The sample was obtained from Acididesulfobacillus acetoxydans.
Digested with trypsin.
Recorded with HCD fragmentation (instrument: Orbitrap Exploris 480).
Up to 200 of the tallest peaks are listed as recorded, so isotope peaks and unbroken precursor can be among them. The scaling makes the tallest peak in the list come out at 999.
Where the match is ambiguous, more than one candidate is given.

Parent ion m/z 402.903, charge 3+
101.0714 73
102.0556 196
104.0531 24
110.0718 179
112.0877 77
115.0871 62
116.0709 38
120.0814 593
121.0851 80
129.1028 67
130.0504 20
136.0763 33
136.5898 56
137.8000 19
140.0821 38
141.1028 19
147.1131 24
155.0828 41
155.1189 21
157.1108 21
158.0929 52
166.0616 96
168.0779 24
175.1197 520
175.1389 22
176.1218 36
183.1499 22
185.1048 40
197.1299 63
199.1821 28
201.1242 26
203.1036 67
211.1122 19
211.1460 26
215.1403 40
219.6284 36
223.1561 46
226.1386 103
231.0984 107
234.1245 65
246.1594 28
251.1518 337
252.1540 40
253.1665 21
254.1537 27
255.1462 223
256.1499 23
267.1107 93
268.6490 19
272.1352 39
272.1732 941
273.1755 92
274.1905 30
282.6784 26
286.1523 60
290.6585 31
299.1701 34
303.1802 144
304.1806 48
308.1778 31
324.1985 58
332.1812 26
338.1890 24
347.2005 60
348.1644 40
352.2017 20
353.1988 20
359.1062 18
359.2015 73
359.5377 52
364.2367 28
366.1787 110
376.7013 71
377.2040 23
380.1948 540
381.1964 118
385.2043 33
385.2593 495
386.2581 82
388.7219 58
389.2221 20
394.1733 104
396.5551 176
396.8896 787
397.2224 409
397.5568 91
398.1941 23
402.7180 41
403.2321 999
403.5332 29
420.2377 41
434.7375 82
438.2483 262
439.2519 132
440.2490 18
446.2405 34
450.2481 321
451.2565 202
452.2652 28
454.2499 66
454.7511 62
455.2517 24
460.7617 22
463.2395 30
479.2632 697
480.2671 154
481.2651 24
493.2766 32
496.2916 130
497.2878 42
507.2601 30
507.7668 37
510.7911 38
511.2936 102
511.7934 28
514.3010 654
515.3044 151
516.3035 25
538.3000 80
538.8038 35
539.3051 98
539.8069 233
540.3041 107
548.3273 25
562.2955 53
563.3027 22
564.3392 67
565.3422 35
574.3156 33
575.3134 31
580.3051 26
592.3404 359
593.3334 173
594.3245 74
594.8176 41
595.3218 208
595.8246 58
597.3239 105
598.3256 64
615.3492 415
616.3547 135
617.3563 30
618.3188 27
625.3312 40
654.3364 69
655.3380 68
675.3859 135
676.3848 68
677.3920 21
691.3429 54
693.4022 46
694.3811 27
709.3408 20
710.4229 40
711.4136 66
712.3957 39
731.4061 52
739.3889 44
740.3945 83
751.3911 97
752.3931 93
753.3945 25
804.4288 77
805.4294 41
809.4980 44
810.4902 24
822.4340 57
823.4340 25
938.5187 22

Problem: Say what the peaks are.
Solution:
m/z 272.1732: y2
m/z 479.2632: b4
m/z 514.3010: y4
m/z 380.1948: b3
m/z 175.1197: y1
m/z 385.2593: y3
m/z 615.3492: y5
m/z 251.1518: b2
m/z 255.1462: y2-17
m/z 102.0556: Imm-E
m/z 110.0718: Imm-H
m/z 480.2671: b4+i
m/z 515.3044: y4+i
m/z 616.3547: y5+i
m/z 675.3859: b6-18
m/z 496.2916: y4-18
m/z 381.1964: b3+i
m/z 366.1787: internal HEV
m/z 231.0984: internal TE
m/z 267.1107: internal HE
m/z 273.1755: y2+i
m/z 538.3000: y9-18^2
m/z 112.0877: Imm-R-17
m/z 804.4288: b7-18
m/z 676.3848: b6-18+i
m/z 203.1036: internal TE-28
m/z 711.4136: y6-17
m/z 197.1299: internal LT-18
m/z 347.2005: b6^2
m/z 822.4340: b7
m/z 136.5898: y2^2
m/z 158.0929: y1-17
m/z 693.4022: b6
m/z 223.1561: a2
m/z 809.4980: y7-18
m/z 805.4294: b7-18+i
m/z 215.1403: internal LT
m/z 252.1540: b2+i
m/z 710.4229: y6-18
m/z 176.1218: y1+i
m/z 538.8038: y9-18^2+i
m/z 299.1701: y5-18^2
m/z 308.1778: y5^2
m/z 617.3563: y5+2i
m/z 211.1460: internal IP
m/z 823.4340: b7+i
m/z 516.3035: y4+2i
m/z 256.1499: y2-17+i
m/z 183.1499: internal IP-28
m/z 157.1108: y1-18
m/z 677.3920: b6-18+2i
m/z 352.2017: a3

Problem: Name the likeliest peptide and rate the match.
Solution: IHEVLTEIPR
Match probability: 99%
Runners-up: none found

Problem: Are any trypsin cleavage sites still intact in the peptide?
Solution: No.

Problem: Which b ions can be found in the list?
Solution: b2, b3, b4, b6 and b7.

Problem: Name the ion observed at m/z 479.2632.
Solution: You are looking at b4 at m/z 479.2632, which corresponds to the first 4 residues (IHEV), charge 1+.